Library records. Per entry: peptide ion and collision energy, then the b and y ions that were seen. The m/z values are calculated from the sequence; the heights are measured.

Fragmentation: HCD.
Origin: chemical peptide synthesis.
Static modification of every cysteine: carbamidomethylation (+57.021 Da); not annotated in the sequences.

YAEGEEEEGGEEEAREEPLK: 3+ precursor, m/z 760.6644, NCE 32
pk 147.113 32.4 y1, pk 235.108 100.0 b2, pk 260.197 10.4 y2, pk 357.250 66.6 y3,
pk 364.150 17.8 b3, pk 486.292 6.1 y4, pk 550.783 5.1 y9²⁺, pk 643.815 6.0 y11²⁺,
pk 672.326 59.6 y12²⁺, pk 736.847 49.2 y13²⁺, pk 771.436 6.4 y6, pk 801.368 49.5 y14²⁺,
pk 842.473 12.6 y7, pk 865.889 54.5 y15²⁺, pk 930.411 20.1 y16²⁺, pk 958.921 93.8 y17²⁺,
pk 971.516 7.4 y8, pk 1023.443 62.7 y18²⁺, pk 1058.961 26.4 y19²⁺, pk 1100.558 9.6 y9,
pk 1286.622 8.0 y11, pk 1343.644 22.2 y12, pk 1472.686 11.1 y13

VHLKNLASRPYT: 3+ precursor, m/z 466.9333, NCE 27
pk 120.066 11.0 y1, pk 237.135 40.9 b2, pk 283.129 0.9 y2, pk 296.682 4.1 b5²⁺,
pk 312.161 0.5 y5²⁺, pk 347.680 0.9 y6²⁺, pk 350.219 11.7 b3, pk 353.224 12.5 b6²⁺,
pk 380.182 4.4 y3, pk 388.742 11.0 b7²⁺, pk 404.222 2.5 y7²⁺, pk 432.259 0.6 b8²⁺,
pk 478.314 5.9 b4, pk 510.309 6.0 b9²⁺, pk 525.291 10.6 y9²⁺, pk 536.283 5.7 y4,
pk 558.835 2.6 b10²⁺, pk 581.833 44.3 y10²⁺, pk 592.357 8.0 b5, pk 623.315 100.0 y5,
pk 640.367 16.6 b11²⁺, pk 650.362 30.1 y11²⁺, pk 694.352 67.4 y6, pk 705.441 2.3 b6,
pk 807.436 14.8 y7, pk 921.479 15.9 y8, pk 1049.574 2.3 y9, pk 1162.658 0.5 y10

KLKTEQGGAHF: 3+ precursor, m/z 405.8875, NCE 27
pk 166.086 55.6 y1, pk 242.186 23.2 b2, pk 300.689 13.5 b5²⁺, pk 303.145 26.0 y2,
pk 374.182 8.1 y3, pk 421.740 7.6 b8²⁺, pk 431.204 16.4 y4, pk 457.259 7.3 b9²⁺,
pk 487.738 50.1 y9²⁺, pk 488.225 100.0 y5, pk 525.788 24.4 b10²⁺, pk 544.280 91.5 y10²⁺,
pk 616.284 11.0 y6, pk 745.326 8.2 y7, pk 846.374 45.0 y8, pk 913.510 9.4 b9

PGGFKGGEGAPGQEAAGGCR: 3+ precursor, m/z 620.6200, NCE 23
pk 175.119 1.4 y1, pk 212.103 1.4 b3, pk 359.171 1.6 b4, pk 392.171 3.9 y3,
pk 424.688 3.5 y8²⁺, pk 429.709 16.0 b10²⁺, pk 449.193 18.4 y4, pk 478.235 4.2 b11²⁺,
pk 487.266 1.9 b5, pk 501.725 100.0 y10²⁺, pk 506.746 4.8 b12²⁺, pk 520.230 20.9 y5,
pk 537.243 3.1 y11²⁺, pk 570.775 12.1 b13²⁺, pk 591.267 26.3 y6, pk 635.297 24.2 b14²⁺,
pk 670.815 12.7 b15²⁺, pk 687.297 2.5 y15²⁺, pk 706.334 9.1 b16²⁺, pk 720.309 17.2 y7,
pk 730.352 2.9 b8, pk 734.844 1.9 b17²⁺, pk 787.373 3.2 b9, pk 848.368 4.6 y8,
pk 858.410 55.7 b10, pk 881.900 4.5 y19²⁺, pk 905.389 6.5 y9, pk 1002.442 8.3 y10,
pk 1012.485 2.4 b12

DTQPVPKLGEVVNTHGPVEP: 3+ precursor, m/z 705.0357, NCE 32
pk 116.071 100.0 y1, pk 217.082 11.0 b2, pk 245.113 3.7 y2, pk 345.140 9.8 b3,
pk 441.234 2.3 y4, pk 442.193 7.5 b4, pk 498.256 1.6 y5, pk 541.262 3.5 b5,
pk 635.315 2.5 y6, pk 736.362 2.2 y7, pk 738.396 1.5 y14²⁺, pk 786.923 17.2 y15²⁺,
pk 808.426 1.7 b15²⁺, pk 836.936 5.7 b16²⁺, pk 850.405 4.5 y8, pk 879.493 1.2 b8,
pk 884.983 6.4 y17²⁺, pk 934.997 5.3 b18²⁺, pk 936.515 2.8 b9, pk 949.474 1.7 y9,
pk 999.518 10.0 b19²⁺, pk 999.536 10.0 y19²⁺, pk 1048.542 1.7 y10, pk 1234.606 2.0 y12

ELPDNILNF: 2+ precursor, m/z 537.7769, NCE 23
pk 166.086 100.0 y1, pk 243.134 29.2 b2, pk 280.129 88.8 y2, pk 393.213 15.7 y3,
pk 569.257 7.1 b5, pk 682.341 74.8 b6, pk 795.425 46.0 b7, pk 832.420 56.8 y7,
pk 909.468 28.4 b8

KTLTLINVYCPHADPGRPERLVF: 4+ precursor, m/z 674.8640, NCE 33
pk 166.086 5.4 y1, pk 230.150 3.3 b2, pk 265.155 0.3 y2, pk 335.729 0.4 b6²⁺,
pk 343.234 1.8 b3, pk 392.750 1.3 b7²⁺, pk 442.284 1.8 b8²⁺, pk 444.282 1.3 b4,
pk 465.249 3.0 y12³⁺, pk 497.600 5.7 y13³⁺, pk 534.340 1.7 y4, pk 535.809 100.0 y9²⁺,
pk 550.944 2.2 y14³⁺, pk 557.366 5.3 b5, pk 593.322 1.3 y10²⁺, pk 605.298 2.1 y15³⁺,
pk 628.841 4.7 y11²⁺, pk 638.321 1.3 y16³⁺, pk 646.340 0.3 b17³⁺, pk 670.450 3.6 b6,
pk 676.335 2.5 y17³⁺, pk 697.370 5.5 y12²⁺, pk 714.030 1.7 y18³⁺, pk 720.887 0.5 b12²⁺,
pk 745.897 29.7 y13²⁺, pk 760.435 3.7 y6, pk 784.493 5.2 b7, pk 813.919 4.1 b14²⁺,
pk 825.912 11.8 y14²⁺, pk 883.561 4.4 b8, pk 907.444 13.8 y15²⁺, pk 956.978 3.7 y16²⁺,
pk 1013.999 8.6 y17²⁺, pk 1046.625 1.4 b9, pk 1070.611 15.3 y9, pk 1127.083 1.2 y19²⁺,
pk 1177.607 0.6 y20²⁺, pk 1206.655 0.6 b10

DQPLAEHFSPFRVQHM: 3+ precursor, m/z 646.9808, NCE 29
pk 150.058 15.9 y1, pk 244.093 29.8 b2, pk 287.117 5.6 y2, pk 415.176 2.0 y3,
pk 457.737 2.7 y7²⁺, pk 574.787 33.8 y9²⁺, pk 635.299 8.7 b11²⁺, pk 643.317 7.9 y10²⁺,
pk 670.345 4.0 y5, pk 707.838 5.0 y11²⁺, pk 743.356 16.0 y12²⁺, pk 799.898 9.6 y13²⁺,
pk 848.425 100.0 y14²⁺, pk 914.466 7.2 y7, pk 1001.499 7.2 y8, pk 1148.567 7.0 y9,
pk 1285.626 2.3 y10